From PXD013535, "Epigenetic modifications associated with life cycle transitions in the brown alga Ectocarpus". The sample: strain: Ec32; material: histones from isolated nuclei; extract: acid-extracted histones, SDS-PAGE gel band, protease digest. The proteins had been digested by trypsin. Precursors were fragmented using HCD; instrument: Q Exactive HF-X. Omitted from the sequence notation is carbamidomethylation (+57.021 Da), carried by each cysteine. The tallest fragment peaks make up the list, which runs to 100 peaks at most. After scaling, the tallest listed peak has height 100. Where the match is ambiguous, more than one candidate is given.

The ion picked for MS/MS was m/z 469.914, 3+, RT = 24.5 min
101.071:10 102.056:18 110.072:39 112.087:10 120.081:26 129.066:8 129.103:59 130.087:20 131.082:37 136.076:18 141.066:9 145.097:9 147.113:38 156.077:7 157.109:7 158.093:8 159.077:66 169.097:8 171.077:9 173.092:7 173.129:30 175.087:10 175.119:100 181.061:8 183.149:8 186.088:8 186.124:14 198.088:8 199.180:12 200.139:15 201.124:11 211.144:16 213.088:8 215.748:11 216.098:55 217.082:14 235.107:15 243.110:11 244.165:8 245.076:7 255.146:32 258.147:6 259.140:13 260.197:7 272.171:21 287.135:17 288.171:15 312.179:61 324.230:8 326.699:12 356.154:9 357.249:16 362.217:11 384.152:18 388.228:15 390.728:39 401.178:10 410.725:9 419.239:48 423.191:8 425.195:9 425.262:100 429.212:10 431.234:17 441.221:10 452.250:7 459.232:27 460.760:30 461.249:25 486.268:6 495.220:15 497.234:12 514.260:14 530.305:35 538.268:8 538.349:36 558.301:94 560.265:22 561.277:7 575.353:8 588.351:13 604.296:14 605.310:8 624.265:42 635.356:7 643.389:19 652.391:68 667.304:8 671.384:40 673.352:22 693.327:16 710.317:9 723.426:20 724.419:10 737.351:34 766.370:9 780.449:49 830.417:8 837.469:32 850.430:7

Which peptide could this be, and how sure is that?
- RQSSVIIENM[Oxidation]SK [high]

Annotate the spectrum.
{"b5": 558.301, "y1-H2O": 129.103, "y5": 624.265, "b6": 671.384, "y1": 147.113, "a5": 530.305, "y6": 737.351, "b4": 459.232, "y6-CH4SO": 673.352, "y5-CH4SO": 560.265, "y1-NH3": 130.087, "a6": 643.389, "immonium E": 102.056, "a4": 431.234, "y4": 495.220, "immonium R-NH3": 112.087, "immonium Q": 101.071, "b4-H2O": 441.221, "y7": 850.430}

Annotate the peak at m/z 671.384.
m/z 671.384 is due to b6, that is, the first 6 residues (RQSSVI), charge 1+.

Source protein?
Elongation factor 3 (Esi_0003_0273, D7FW62), residues 260 to 271.

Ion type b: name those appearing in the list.
b4, b5 and b6.

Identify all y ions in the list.
y1, y4, y5, y6 and y7.